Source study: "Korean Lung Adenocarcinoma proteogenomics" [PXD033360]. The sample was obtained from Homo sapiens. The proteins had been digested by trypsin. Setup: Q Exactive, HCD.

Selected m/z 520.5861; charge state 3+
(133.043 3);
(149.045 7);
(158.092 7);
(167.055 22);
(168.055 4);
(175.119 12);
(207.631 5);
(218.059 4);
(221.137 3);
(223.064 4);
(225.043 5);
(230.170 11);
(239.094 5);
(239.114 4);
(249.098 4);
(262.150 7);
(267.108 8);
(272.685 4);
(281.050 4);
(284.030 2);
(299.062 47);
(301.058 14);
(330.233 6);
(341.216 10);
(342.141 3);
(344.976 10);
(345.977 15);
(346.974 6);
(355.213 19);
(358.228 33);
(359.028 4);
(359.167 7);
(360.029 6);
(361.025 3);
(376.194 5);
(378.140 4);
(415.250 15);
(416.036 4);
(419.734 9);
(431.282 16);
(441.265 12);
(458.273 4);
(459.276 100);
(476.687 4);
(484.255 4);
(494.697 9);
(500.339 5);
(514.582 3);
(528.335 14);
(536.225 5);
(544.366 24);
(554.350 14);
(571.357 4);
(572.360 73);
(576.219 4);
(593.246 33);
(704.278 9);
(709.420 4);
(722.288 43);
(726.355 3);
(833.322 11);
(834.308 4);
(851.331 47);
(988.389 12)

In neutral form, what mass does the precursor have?
M = (m/z − 1.00728) × 3 = 1558.736 Da.

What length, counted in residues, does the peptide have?
The peptide has 11 residues.

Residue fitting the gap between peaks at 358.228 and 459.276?
The peaks are 101.048 apart, matching threonine (T) with residue mass 101.048.

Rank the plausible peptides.
(+229.16)-QTIHEEGC(+57.02)NSR
Confidence: 99%

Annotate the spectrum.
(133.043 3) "C(cam) immonium";
(149.045 7) "?";
(158.092 7) "y1-NH3+";
(167.055 22) "?";
(168.055 4) "?";
(175.119 12) "y1+";
(207.631 5) "?";
(218.059 4) "internal GC(+57.02)";
(221.137 3) "?";
(223.064 4) "?";
(225.043 5) "?";
(230.170 11) "whole tag";
(239.094 5) "?";
(239.114 4) "internal HE-CO";
(249.098 4) "internal HE-H2O";
(262.150 7) "y2+";
(267.108 8) "internal HE";
(272.685 4) "?";
(281.050 4) "?";
(284.030 2) "?";
(299.062 47) "?";
(301.058 14) "?";
(330.233 6) "a1+";
(341.216 10) "?";
(342.141 3) "?";
(344.976 10) "?";
(345.977 15) "?";
(346.974 6) "?";
(355.213 19) "b4++";
(358.228 33) "b1+";
(359.028 4) "?";
(359.167 7) "y3-NH3+";
(360.029 6) "?";
(361.025 3) "?";
(376.194 5) "y3+";
(378.140 4) "?";
(415.250 15) "?";
(416.036 4) "?";
(419.734 9) "b5++";
(431.282 16) "a2+";
(441.265 12) "b2-H2O+";
(458.273 4) "?";
(459.276 100) "b2+";
(476.687 4) "?";
(484.255 4) "b6++";
(494.697 9) "y8++";
(500.339 5) "?";
(514.582 3) "precursor-H2O+++";
(528.335 14) "?";
(536.225 5) "y4+";
(544.366 24) "a3+";
(554.350 14) "b3-H2O+";
(571.357 4) "?";
(572.360 73) "b3+";
(576.219 4) "y5-NH3+";
(593.246 33) "y5+";
(704.278 9) "y6-H2O+";
(709.420 4) "b4+";
(722.288 43) "y6+";
(726.355 3) "?";
(833.322 11) "y7-H2O+";
(834.308 4) "y7-NH3+";
(851.331 47) "y7+";
(988.389 12) "y8+"

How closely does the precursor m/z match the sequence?
Calculation gives m/z 520.5860, hence an error of +0.2 ppm.

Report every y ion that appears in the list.
y1, y2, y3, y4, y5, y6, y7 and y8.

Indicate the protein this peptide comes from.
Gremlin-1 (GREM1, O60565), residues 101 to 111.

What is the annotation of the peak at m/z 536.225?
m/z 536.225: y4+, the last 4 residues (CNSR), charge 1+.